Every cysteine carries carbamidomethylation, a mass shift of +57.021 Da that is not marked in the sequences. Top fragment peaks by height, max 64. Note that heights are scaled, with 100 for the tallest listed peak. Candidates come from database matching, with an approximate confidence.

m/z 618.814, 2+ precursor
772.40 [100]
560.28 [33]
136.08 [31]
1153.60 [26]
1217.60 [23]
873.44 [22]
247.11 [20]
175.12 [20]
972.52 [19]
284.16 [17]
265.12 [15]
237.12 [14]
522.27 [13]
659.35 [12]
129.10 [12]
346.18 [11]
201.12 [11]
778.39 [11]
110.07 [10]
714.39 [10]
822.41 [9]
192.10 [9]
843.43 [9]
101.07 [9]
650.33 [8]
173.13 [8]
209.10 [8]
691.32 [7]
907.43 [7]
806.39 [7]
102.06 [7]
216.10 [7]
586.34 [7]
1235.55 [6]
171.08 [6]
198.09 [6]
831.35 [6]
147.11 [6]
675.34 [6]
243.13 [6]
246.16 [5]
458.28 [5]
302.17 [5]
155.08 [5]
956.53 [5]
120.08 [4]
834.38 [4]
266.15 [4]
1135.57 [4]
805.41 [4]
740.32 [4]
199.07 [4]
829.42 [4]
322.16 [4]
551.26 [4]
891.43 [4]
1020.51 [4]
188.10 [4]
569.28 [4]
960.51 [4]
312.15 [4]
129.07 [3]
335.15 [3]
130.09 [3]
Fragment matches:
- y1, 175.12
- y6, 675.34
- y7, 772.40
- y8, 873.44
- y9, 972.52
- b2, 265.12
- b2-H2O, 247.11
- b3-H2O, 346.18
- a2, 237.12
- int(TVT-H2O), 284.16
- int(TVT), 302.17
- immonium E, 102.06
- immonium Y, 136.08
Peptide matches: {"YTVTPGVNTER": "high"}
Mods: none
Intensity explained: 43%
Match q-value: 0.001
Protein match: Uncharacterized protein (Tb11.01.0240, Q384I8)
Organism: Trypanosoma brucei
Neutral mass: 1235.613 Da
Residues whose order the peaks leave open: Y1-T2, G6-E10

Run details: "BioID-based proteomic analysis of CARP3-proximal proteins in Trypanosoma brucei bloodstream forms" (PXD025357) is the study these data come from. The sample material stems from Trypanosoma brucei. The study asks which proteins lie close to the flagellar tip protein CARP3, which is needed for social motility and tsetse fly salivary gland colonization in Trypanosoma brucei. Sample details: material: cells; time: bloodstream form. Proteolysis: trypsin. Acquisition instrument: Q Exactive. Charge deconvolution was applied to those fragments whose charge was readable.